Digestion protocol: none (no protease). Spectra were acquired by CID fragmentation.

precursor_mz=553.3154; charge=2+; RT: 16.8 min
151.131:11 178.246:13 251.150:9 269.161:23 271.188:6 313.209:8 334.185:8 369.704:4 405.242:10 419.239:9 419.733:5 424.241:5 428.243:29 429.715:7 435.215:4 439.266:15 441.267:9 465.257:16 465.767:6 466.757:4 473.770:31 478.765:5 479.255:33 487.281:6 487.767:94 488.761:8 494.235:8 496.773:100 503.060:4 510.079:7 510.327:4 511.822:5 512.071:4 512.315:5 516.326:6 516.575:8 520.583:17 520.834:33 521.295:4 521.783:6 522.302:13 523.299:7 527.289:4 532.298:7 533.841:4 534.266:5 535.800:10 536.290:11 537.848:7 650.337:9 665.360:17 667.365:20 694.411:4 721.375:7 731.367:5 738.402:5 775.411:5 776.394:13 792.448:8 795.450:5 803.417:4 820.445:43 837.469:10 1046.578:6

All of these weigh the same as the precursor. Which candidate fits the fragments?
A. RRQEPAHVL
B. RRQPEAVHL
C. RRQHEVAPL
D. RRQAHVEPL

RRQPEAVHL (B).

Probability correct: 0.99
Fragment ions:
b8^2+	487.767
b7-NH3	820.445
b8-NH3^2+	479.255
y2	269.161
b5	667.365
y6	665.360
y4	439.266
y7-NH3	776.394
b7	837.469
y2-H2O	251.150
b7^2+	419.239
b5-NH3	650.337
b3	441.267
b2	313.209
b5^2+	334.185
b6-NH3	721.375
b6	738.402
b8-H2O^2+	478.765
y7-H2O	775.411
internal PEAVH	534.266
b3-NH3	424.241
b6^2+	369.704
b4-NH3	521.295